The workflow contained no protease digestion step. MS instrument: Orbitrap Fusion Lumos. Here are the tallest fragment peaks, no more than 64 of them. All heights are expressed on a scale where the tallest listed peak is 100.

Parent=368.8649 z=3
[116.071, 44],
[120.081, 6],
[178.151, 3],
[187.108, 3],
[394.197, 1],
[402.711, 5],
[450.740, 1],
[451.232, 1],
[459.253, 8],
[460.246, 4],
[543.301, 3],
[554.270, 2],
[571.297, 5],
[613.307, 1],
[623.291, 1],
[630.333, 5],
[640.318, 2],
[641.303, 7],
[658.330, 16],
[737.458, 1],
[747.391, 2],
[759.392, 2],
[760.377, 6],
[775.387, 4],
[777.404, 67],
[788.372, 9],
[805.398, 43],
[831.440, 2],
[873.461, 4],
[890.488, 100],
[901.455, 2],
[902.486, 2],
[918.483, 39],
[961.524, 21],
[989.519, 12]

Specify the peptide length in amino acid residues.
9 amino acid residues.

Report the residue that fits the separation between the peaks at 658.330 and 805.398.
The gap amounts to 147.068; the matching residue is phenylalanine (F) at residue mass 147.068.

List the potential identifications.
RERESFLAP, very strong, 99%

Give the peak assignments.
116.071 -> y1; 187.108 -> y2; 571.297 -> b4; 658.330 -> b5; 805.398 -> b6; 918.483 -> b7; 989.519 -> b8; 554.270 -> b4-17; 640.318 -> b5-18; 641.303 -> b5-17; 788.372 -> b6-17; 394.197 -> b6-18^2; 901.455 -> b7-17; 450.740 -> b7-18^2; 451.232 -> b7-17^2; 543.301 -> a4; 630.333 -> a5; 777.404 -> a6; 890.488 -> a7; 961.524 -> a8; 120.081 -> Imm-F

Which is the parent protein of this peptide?
Desmoglein-2 (DSG2, Q14126), residues 1017 to 1025.

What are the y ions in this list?
y1 and y2.

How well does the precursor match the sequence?
Compared with the calculated m/z (368.8647), the error amounts to +0.5 ppm.